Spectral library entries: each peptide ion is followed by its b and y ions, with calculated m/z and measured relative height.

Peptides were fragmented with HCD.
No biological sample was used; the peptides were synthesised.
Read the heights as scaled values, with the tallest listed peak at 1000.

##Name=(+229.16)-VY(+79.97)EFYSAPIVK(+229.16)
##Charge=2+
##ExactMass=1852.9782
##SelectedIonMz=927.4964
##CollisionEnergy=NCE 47
#m/z (Th),Rel. Int.,Annotation
329.239,1000,b1
376.276,870,y1
475.344,520,y2
572.268,430,b2
588.428,70,y3
685.481,380,y4
701.311,650,b3
756.518,60,y5
843.550,40,y6
848.379,370,b4
1006.613,20,y7
1011.443,140,b5
1098.475,50,b6
1169.512,20,b7

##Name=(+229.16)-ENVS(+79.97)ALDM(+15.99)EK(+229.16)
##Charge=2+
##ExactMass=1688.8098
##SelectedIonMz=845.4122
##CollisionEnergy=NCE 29
#m/z (Th),Rel. Int.,Annotation
359.213,730,b1
376.276,1000,y1
473.256,590,b2
505.318,260,y2
572.324,560,b3
652.354,640,y3
767.381,210,y4
880.465,100,y5
923.444,160,b6
951.502,250,y6
1038.471,190,b7

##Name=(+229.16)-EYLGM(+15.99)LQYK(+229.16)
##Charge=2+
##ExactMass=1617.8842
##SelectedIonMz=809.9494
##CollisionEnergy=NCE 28
#m/z (Th),Rel. Int.,Annotation
359.213,1000,b1
376.276,1000,y1
522.276,1000,b2
539.339,750,y2
635.360,1000,b3
667.398,500,y3
692.382,250,b4
780.482,500,y4
839.417,250,b5
984.539,500,y6

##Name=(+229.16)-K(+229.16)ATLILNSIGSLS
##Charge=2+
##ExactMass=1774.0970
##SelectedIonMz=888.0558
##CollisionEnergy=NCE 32
#m/z (Th),Rel. Int.,Annotation
219.134,50,y2
363.187,20,y4
476.271,30,y5
549.886,430,b6++
587.428,50,b1
606.908,620,b7++
650.424,1000,b8++
658.465,30,b2
706.966,170,b9++
735.476,380,b10++
759.513,40,b3
778.992,220,b11++
835.534,20,b12++
872.597,80,b4
985.681,110,b5
1098.765,80,b6
1212.808,60,b7
1299.840,40,b8

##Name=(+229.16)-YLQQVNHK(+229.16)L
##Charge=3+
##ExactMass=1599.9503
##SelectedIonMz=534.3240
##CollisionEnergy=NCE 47
#m/z (Th),Rel. Int.,Annotation
313.713,60,y3++
393.234,1000,b1
489.360,410,y2
506.318,760,b2
626.419,100,y3
634.376,470,b3
735.435,30,b8++
740.462,50,y4
762.435,180,b4
861.503,30,b5
975.546,20,b6

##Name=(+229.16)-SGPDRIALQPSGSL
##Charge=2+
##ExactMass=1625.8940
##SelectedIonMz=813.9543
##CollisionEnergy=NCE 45
#m/z (Th),Rel. Int.,Annotation
132.102,209,y1
219.134,256,y2
276.155,35,y3
317.202,419,b1
363.187,151,y4
374.224,500,b2
460.240,256,y5
463.766,337,b7++
520.309,151,b8++
584.338,233,b9++
586.303,1000,b4
588.299,47,y6
632.864,47,b10++
676.380,47,b11++
701.383,81,y7
742.405,163,b5
855.489,116,b6
885.504,47,y9
926.526,174,b7
1039.610,198,b8
1041.605,221,y10
1167.668,105,b9
1253.685,35,y12
1310.706,47,y13

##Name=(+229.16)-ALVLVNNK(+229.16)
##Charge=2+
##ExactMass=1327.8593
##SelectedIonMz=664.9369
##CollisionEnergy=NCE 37
#m/z (Th),Rel. Int.,Annotation
301.207,770,b1
376.276,270,y1
414.291,1000,b2
490.319,260,y2
513.360,1000,b3
604.362,590,y3
626.444,810,b4
703.430,480,y4
725.512,350,b5
816.514,510,y5
839.555,140,b6
915.582,280,y6
953.598,60,b7
1028.667,190,y7

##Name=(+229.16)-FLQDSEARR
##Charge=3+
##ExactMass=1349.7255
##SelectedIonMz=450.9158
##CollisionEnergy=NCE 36
#m/z (Th),Rel. Int.,Annotation
175.119,420,y1
201.632,480,y3++
266.154,30,y4++
309.670,1000,y5++
367.183,30,y6++
377.239,490,b1
402.257,60,y3
431.212,40,y7++
487.754,130,y8++
490.323,410,b2
531.300,20,y4
588.814,80,b8++
618.381,120,b3
733.408,420,b4
820.440,40,b5
861.417,20,y7
949.483,60,b6
974.501,10,y8
1020.520,20,b7

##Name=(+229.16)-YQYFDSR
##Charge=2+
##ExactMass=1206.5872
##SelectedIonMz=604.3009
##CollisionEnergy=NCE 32
#m/z (Th),Rel. Int.,Annotation
175.119,60,y1
262.151,1000,y2
393.234,70,b1
521.292,90,b2
684.355,90,b3
687.310,20,y5
815.368,40,y6
831.424,60,b4
946.451,750,b5
1033.483,30,b6